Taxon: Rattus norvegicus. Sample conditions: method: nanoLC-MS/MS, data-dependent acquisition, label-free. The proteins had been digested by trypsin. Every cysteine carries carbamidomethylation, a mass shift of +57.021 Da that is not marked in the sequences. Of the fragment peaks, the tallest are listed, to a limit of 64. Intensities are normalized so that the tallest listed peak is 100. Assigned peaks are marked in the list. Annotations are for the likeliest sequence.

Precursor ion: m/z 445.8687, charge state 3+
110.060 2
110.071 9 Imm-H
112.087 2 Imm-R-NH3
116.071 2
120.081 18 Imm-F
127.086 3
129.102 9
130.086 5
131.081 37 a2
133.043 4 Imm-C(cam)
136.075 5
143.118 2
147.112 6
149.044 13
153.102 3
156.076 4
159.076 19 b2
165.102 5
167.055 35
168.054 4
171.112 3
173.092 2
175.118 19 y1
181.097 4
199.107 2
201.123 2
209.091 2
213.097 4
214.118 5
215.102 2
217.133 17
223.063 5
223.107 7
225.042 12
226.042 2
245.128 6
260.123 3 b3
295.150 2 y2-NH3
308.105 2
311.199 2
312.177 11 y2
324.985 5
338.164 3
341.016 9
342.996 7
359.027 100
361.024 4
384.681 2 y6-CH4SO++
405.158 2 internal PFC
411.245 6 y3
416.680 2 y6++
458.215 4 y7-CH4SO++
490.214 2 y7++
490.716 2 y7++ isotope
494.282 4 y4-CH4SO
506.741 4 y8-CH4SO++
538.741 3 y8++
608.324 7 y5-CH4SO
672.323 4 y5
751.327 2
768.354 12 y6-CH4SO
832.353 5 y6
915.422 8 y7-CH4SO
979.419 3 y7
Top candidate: SATPFCNM(+15.99)VHR
Estimated probability: 99%
Calculated mass: 1334.5860 Da
Precursor error: -1.3 ppm
Bond coverage: 8 of 10
Order taken from the database: S1-A2, N7-M8